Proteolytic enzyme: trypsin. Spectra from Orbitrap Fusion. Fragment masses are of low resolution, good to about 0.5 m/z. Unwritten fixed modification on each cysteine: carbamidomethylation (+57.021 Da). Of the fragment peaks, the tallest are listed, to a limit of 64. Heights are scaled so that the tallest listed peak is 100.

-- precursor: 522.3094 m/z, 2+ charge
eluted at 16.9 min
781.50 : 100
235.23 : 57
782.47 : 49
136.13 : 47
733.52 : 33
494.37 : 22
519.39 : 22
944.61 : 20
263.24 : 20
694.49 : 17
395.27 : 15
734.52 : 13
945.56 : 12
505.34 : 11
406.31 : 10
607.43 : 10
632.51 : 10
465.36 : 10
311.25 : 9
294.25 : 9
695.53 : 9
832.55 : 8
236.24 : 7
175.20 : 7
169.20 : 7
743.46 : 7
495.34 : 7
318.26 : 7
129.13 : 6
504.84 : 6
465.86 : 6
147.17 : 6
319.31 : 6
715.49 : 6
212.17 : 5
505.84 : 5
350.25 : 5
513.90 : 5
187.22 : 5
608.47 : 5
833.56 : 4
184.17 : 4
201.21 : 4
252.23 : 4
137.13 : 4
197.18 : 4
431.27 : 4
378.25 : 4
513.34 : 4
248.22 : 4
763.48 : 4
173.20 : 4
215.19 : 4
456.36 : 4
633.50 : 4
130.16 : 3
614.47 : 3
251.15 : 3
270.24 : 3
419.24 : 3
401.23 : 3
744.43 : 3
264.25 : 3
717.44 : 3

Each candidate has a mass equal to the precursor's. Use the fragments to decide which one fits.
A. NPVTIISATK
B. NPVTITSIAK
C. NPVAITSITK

A
Matches among the b and y ions: 11 for A, 8 for B and 8 for C.

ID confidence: 99%
Assigned peaks:
y(1)-H2O	129.13
y(1)	147.17
a(2)	184.17
b(2)	212.17
y(2)	248.22
b(3)-NH3	294.25
b(3)	311.25
y(3)	319.31
b(4)-NH3	395.27
y(4)	406.31
y(9)(2+)	465.36
prec-H2O(2+)	513.34
y(5)	519.39
y(6)-H2O	614.47
y(6)	632.51
y(6) iso1	633.50
y(7)-H2O	715.49
y(7)	733.52
y(7) iso1	734.52
y(8)	832.55
y(8) iso1	833.56